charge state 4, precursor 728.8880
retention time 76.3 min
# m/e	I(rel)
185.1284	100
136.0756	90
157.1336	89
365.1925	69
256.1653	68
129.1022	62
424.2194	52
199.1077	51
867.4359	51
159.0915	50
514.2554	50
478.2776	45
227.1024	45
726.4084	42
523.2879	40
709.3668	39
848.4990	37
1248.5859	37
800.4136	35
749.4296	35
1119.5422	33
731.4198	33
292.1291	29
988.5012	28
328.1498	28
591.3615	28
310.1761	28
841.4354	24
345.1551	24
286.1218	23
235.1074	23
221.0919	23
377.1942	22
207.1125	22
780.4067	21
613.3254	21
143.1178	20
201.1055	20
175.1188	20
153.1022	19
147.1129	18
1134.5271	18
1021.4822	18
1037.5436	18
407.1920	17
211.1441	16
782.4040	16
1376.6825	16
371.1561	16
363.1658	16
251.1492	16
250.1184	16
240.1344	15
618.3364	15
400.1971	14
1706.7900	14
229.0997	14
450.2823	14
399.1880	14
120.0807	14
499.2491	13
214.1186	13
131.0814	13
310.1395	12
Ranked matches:
#1 LNHLLSAVPTGDKSTLPMGISAWVNYK | firm
Molecular formula: C132H210N34O38S
Cleavages seen: 13 of 26
Taxon: Treponema denticola
Order not fixed by the main ion series: L1-H3, S6-A7, P9-M18, G19-I20
Fragment assignments: 129.1022: y1-18 | 136.0756: imm. Y | 147.1129: y1 | 159.0915: imm. W | 286.1218: internal PMG | 310.1761: y2 | 345.1551: internal SAW | 365.1925: b3 | 371.1561: internal PTGD | 400.1971: internal WVN | 407.1920: y3-17 | 424.2194: y3 | 450.2823: a4 | 478.2776: b4 | 499.2491: internal PTGDK | 523.2879: y4 | 591.3615: b5 | 709.3668: y5 | 731.4198: b7-18 | 749.4296: b7 | 780.4067: y6 | 848.4990: b8 | 867.4359: y7 | 1037.5436: y9
Likely interfering peptide: ALAAYGVPETAYSNEKEMFDLVHAMR [z=4] - 175.1188: y1 | 185.1284: b2 | 256.1653: b3 | 377.1942: y3 | 514.2554: y4 | 613.3254: y5 | 726.4084: y6 | 841.4354: y7 | 988.5012: y8 | 1119.5422: y9 | 1248.5859: y10 | 1376.6825: y11 | 1706.7900: y14

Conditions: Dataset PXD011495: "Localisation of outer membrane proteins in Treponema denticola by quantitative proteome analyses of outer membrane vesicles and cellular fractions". This one is from Treponema denticola ATCC 35405. Experimental condition: strain: ATCC 35405. Digestion protease: trypsin. MS instrument: Q Exactive.